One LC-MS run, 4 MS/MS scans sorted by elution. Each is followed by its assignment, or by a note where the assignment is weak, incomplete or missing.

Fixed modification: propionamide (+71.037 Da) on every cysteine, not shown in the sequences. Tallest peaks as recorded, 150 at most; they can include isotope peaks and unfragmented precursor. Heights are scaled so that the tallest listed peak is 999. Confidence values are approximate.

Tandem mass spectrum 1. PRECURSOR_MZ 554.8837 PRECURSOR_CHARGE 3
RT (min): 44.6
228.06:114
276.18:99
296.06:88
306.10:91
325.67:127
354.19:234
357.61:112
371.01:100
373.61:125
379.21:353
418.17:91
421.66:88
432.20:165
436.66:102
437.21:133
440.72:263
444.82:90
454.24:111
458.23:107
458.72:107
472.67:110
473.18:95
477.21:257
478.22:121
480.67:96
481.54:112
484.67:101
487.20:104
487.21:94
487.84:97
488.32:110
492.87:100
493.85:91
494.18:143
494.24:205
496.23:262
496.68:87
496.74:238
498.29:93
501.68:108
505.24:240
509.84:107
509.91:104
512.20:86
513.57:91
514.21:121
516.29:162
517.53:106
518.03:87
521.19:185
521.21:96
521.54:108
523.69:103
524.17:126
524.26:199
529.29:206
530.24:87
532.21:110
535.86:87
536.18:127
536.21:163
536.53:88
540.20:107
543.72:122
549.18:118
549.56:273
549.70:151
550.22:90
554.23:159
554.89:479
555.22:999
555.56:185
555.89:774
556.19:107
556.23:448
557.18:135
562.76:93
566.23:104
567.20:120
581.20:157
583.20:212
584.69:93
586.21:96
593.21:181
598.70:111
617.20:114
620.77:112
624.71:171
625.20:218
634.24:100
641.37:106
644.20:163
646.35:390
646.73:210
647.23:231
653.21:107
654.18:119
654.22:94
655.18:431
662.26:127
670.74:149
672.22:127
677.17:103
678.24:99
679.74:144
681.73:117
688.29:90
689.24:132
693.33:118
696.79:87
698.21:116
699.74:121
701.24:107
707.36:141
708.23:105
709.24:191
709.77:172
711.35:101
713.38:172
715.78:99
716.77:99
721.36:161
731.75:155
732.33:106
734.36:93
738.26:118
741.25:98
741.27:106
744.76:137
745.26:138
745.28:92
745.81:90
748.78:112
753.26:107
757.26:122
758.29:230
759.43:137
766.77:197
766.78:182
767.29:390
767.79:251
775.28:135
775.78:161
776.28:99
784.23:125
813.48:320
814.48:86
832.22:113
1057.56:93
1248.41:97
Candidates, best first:
1) IAWDDEETRDGFR, carrying an iron(III) ion in place of three protons (+52.911 Da) at an undetermined site	probable
Protein match: Propionyl-CoA carboxylase alpha chain, mitochondrial (PCCA, P05165)
Ion assignments:
m/z 325.67: y5²⁺
m/z 379.21: y3
m/z 432.20: y7-NH3²⁺
m/z 440.72: y7²⁺
m/z 477.21: y4-NH3
m/z 496.23: y8-H2O²⁺
m/z 496.74: y8-H2O²⁺ isotope
m/z 505.24: y8²⁺
m/z 562.76: y9²⁺
m/z 646.73: y10²⁺
m/z 647.23: y10²⁺ isotope
m/z 654.18: b5
m/z 734.36: y6-NH3
m/z 744.76: b12²⁺
m/z 745.26: b12²⁺ isotope
m/z 766.77: y12-NH3²⁺
m/z 775.28: y12²⁺
m/z 775.78: y12²⁺ isotope
m/z 776.28: y12²⁺ 2nd isotope

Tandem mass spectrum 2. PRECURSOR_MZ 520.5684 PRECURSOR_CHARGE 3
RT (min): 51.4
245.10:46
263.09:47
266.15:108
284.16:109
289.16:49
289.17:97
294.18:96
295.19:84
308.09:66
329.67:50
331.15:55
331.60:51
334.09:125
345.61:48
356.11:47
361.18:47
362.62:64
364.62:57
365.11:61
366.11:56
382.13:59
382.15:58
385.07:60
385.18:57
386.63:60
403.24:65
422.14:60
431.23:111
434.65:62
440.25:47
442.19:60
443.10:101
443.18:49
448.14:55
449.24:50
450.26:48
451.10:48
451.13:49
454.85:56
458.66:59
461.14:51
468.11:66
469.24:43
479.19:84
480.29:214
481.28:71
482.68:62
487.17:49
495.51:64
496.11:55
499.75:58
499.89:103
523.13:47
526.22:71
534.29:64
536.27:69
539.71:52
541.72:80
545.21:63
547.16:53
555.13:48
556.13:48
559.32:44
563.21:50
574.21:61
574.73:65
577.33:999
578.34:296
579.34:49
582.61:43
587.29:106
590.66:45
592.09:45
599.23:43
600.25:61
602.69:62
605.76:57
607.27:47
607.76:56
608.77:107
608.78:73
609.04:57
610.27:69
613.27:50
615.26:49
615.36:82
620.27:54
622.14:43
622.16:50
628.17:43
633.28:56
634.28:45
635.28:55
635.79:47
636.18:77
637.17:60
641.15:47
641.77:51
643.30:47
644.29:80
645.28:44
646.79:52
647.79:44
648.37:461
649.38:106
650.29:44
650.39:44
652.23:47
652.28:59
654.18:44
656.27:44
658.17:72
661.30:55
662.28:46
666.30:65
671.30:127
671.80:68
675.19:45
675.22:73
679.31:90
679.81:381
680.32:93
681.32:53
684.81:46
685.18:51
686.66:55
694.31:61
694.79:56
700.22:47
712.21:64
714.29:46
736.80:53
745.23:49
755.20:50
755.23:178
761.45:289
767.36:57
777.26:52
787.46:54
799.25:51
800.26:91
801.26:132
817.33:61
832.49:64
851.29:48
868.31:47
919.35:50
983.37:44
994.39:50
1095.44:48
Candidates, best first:
1) TTAAGGESALAPSVFK plus an iron(III) ion in place of three protons (+52.911 Da), site not determined	possible
Ion assignments:
m/z 289.17: y5²⁺
m/z 294.18: y2
m/z 480.29: y4
m/z 559.32: y5-H2O
m/z 577.33: y5
m/z 578.34: y5 isotope
m/z 579.34: y5 2nd isotope
m/z 648.37: y6
m/z 649.38: y6 isotope
m/z 650.39: y6 2nd isotope
m/z 679.31: y14²⁺
m/z 761.45: y7
m/z 799.25: b9
m/z 832.49: y8
m/z 983.37: b11

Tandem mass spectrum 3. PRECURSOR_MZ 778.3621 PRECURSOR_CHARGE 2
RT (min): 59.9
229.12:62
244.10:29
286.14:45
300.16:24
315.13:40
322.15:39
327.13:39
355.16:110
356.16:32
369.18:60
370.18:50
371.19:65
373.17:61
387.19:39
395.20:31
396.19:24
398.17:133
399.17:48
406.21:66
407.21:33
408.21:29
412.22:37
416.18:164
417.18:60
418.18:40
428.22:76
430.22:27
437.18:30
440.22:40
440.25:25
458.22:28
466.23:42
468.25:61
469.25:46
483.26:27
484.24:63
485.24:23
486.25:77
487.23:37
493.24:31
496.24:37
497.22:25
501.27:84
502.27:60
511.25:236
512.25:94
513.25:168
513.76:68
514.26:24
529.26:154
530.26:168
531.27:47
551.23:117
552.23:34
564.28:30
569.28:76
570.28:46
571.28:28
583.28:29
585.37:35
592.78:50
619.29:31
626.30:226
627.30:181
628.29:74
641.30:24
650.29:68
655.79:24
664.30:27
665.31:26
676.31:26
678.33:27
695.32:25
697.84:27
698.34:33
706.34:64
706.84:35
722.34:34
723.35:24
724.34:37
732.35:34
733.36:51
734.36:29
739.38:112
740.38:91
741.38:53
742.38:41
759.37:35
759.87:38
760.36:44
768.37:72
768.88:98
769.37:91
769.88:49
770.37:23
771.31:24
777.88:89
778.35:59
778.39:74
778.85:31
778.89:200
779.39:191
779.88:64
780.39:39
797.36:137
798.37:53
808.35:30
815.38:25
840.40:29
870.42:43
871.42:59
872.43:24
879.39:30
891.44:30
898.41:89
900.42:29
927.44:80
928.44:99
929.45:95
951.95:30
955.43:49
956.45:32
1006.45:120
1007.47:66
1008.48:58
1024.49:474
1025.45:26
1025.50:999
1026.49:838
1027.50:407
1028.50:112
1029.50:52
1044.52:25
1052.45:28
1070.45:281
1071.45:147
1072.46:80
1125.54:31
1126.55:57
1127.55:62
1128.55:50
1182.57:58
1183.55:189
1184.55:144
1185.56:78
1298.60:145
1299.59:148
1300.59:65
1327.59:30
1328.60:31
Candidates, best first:
1) DLGSLN(+0.98)GTFVNDM(+15.99)R	confident
Matched intensity: 20%; Protein match: Centrosomal protein of 170 kDa protein B (CEP170B, Q9Y4F5)
Ion assignments:
m/z 229.12: b2
m/z 286.14: b3
m/z 322.15: y2
m/z 355.16: b4-H2O
m/z 356.16: b4-H2O isotope
m/z 373.17: b4
m/z 387.19: internal LN(+0.98)GT
m/z 437.18: y3
m/z 468.25: b5-H2O
m/z 486.25: b5
m/z 487.23: y4-CH4SO
m/z 551.23: y4
m/z 552.23: y4 isotope
m/z 583.28: b6-H2O
m/z 650.29: y5
m/z 655.79: y12-NH3²⁺
m/z 664.30: y12²⁺
m/z 733.36: y6-CH4SO
m/z 797.36: y6
m/z 798.37: y6 isotope
m/z 891.44: y8-CH4SO
m/z 898.41: y7
m/z 955.43: y8
m/z 1006.45: y9-CH4SO
m/z 1052.45: y9-H2O
m/z 1070.45: y9
m/z 1071.45: y9 isotope
m/z 1072.46: y9 2nd isotope
m/z 1183.55: y10
m/z 1184.55: y10 isotope
m/z 1185.56: y10 2nd isotope
m/z 1327.59: y12
m/z 1328.60: y12 isotope

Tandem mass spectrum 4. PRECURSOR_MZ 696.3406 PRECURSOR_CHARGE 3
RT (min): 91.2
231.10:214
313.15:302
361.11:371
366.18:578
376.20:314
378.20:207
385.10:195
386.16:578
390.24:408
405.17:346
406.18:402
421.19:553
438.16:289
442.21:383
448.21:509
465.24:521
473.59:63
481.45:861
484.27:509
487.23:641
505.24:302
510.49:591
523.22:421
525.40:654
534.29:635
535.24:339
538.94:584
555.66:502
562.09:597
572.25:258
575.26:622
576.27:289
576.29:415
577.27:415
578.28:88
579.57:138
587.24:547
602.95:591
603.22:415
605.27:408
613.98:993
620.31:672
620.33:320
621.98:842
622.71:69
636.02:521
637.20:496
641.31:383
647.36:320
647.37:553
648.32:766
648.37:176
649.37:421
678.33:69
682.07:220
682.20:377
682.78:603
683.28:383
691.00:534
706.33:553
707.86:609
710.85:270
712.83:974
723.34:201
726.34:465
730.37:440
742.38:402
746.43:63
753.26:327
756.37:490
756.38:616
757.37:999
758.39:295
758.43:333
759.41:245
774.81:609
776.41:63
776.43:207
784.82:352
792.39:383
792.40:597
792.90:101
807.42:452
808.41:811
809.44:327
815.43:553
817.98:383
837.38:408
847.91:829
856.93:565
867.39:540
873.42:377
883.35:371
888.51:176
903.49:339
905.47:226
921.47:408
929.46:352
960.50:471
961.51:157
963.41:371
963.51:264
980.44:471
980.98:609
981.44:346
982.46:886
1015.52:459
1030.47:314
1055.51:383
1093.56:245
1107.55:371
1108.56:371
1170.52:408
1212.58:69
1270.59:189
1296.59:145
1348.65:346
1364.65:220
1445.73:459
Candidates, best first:
1) AGTFQAFEQFGQQLLAHGH	probable
Matched intensity: 16%; Protein match: Spectrin alpha chain, non-erythrocytic 1 (SPTAN1, Q13813); Peptide ends: one end was not made by the enzyme
Ion assignments:
m/z 421.19: y4
m/z 487.23: b5-H2O
m/z 505.24: b5
m/z 534.29: y5
m/z 576.29: b6
m/z 647.36: y6
m/z 706.33: b7-NH3
m/z 723.34: b7
m/z 756.38: y13²⁺
m/z 758.39: y7-NH3
m/z 903.49: y8
m/z 929.46: y16²⁺
m/z 960.50: y9
m/z 961.51: y9 isotope
m/z 963.41: b9-NH3
m/z 980.44: b9
m/z 981.44: b9 isotope
m/z 1107.55: y10
m/z 1108.56: y10 isotope
m/z 1364.65: y12

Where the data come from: The material is from Homo sapiens. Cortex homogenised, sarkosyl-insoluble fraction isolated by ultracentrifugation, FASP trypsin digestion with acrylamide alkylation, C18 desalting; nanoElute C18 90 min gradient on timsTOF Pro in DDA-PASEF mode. Conditions of this sample: material: cerebral cortex; clinical group: chronic traumatic encephalopathy; extract: sarkosyl-insoluble fraction. Enzymatic digestion was performed using trypsin. Instrument used: timsTOF Pro.